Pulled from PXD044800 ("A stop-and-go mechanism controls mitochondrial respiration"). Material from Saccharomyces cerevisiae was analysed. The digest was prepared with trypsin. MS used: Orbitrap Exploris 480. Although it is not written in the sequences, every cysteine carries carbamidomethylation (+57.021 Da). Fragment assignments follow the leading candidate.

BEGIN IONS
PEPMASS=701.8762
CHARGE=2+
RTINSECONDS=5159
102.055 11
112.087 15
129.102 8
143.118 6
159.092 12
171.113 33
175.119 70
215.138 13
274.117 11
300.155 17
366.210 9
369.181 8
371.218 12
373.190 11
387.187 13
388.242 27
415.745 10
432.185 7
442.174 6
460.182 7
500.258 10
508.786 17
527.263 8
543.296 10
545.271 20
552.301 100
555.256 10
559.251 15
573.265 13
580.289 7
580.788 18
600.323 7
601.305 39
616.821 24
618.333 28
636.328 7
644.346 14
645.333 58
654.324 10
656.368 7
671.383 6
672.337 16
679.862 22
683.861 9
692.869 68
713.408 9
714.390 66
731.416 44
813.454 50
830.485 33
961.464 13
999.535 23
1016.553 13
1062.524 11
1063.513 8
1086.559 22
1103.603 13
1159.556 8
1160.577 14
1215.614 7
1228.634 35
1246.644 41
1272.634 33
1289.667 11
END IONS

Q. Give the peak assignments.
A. 175.119 (y1 +R) | 388.242 (y3 +GR) | 618.333 (y5 +TE) | 731.416 (y6 +I) | 366.210 (y6(2+)) | 830.485 (y7 +V) | 415.745 (y7(2+)) | 1016.553 (y8 +W) | 508.786 (y8(2+)) | 1103.603 (y9 +S) | 552.301 (y9(2+)) | 616.821 (y10(2+) +E) | 1289.667 (y11 +G) | 645.333 (y11(2+)) | 171.113 (b2 +IG) | 300.155 (b3 +E) | 387.187 (b4 +S) | 573.265 (b5 +W) | 672.337 (b6 +V) | 1228.634 (b11) | 371.218 (y3-17) | 500.258 (y4-17) | 600.323 (y5-18) | 601.305 (y5-17) | 713.408 (y6-18) | 714.390 (y6-17) | 813.454 (y7-17) | 999.535 (y8-17) | 1086.559 (y9-17) | 543.296 (y9-18(2+)) | 1215.614 (y10-17) | 1272.634 (y11-17) | 636.328 (y11-18(2+)) | 369.181 (b4-18) | 555.256 (b5-18) | 654.324 (b6-18) | 143.118 (a2) | 545.271 (a5) | 692.869 (parent-18(2+)) | 215.138 (internal IT) | 274.117 (internal SW) | 373.190 (internal SWV) | 460.182 (internal GESW) | 102.055 (imm. E) | 112.087 (imm. R-17) | 159.092 (imm. W)

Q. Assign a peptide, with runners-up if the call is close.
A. IGESWVITEGRR (confident, 99%)

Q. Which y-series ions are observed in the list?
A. y1, y3, y5, y6, y7, y8, y9, y10 and y11.